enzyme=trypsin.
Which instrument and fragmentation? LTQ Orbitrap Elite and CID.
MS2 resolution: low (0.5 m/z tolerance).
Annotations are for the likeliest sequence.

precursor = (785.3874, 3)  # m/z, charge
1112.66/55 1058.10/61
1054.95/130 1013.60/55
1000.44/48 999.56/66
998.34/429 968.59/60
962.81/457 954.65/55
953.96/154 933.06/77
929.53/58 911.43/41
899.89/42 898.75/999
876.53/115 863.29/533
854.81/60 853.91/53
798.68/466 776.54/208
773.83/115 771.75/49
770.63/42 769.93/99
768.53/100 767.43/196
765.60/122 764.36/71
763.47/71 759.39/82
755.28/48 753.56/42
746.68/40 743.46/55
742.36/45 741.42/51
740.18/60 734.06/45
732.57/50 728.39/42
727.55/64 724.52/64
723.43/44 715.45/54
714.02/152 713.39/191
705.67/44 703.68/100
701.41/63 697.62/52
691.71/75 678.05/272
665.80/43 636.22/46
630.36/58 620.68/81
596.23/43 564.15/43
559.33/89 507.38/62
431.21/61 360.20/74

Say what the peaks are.
m/z 876.53: y8
m/z 1013.60: y9
m/z 620.68: y11 2+
m/z 678.05: y12 2+
m/z 713.39: y13 2+
m/z 769.93: y14 2+
m/z 798.68: y15 2+
m/z 863.29: y16 2+
m/z 898.75: y17 2+
m/z 962.81: y18 2+
m/z 998.34: y19 2+
m/z 703.68: y20 3+
m/z 360.20: b3
m/z 431.21: b4
m/z 559.33: b5
m/z 630.36: b6
m/z 759.39: b7
m/z 929.53: b9
m/z 1054.95: y20 2+ or b20 2+

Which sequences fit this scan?
MDLAQAEGLADLIHAQSESQAR [0.99]

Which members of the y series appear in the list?
y8, y9, y11, y12, y13, y14, y15, y16, y17, y18, y19 and y20.

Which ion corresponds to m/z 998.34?
m/z 998.34 is labelled y19 2+, which refers to the last 19 residues (AQAEGLADLIHAQSESQAR), charge 2+.